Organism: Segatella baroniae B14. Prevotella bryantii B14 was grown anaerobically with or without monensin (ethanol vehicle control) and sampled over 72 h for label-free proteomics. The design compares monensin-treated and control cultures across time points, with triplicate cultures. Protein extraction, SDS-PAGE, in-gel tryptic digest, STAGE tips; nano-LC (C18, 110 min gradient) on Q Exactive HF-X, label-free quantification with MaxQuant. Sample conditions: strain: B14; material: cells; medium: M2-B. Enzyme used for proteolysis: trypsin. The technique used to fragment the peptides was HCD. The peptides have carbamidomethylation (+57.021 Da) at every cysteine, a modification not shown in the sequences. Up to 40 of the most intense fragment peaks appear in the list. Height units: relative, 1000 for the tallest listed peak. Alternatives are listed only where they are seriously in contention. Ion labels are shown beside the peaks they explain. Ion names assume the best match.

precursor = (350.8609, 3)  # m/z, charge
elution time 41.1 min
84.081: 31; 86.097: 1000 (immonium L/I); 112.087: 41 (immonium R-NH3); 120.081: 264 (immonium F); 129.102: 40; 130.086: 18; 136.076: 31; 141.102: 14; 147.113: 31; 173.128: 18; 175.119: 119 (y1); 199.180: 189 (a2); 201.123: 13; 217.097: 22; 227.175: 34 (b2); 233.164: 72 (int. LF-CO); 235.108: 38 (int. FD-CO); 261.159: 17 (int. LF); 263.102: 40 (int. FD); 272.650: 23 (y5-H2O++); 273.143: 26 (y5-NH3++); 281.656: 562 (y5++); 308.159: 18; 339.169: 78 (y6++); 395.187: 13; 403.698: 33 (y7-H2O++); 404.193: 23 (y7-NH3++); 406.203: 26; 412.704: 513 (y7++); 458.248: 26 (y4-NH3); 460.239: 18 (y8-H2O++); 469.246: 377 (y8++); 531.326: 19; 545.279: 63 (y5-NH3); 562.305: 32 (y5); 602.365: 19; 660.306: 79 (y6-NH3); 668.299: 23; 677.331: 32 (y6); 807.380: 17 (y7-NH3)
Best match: ILFDSGSRR (prob. 99%)
Mods: none
Elemental formula: C45H75N15O14
Theoretical neutral mass: 1049.5618 Da
Matched intensity: 92%
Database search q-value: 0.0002
Taxon: Segatella baroniae
Measured neutral mass: 1049.561 Da
Order not fixed by the main ion series: S5-R8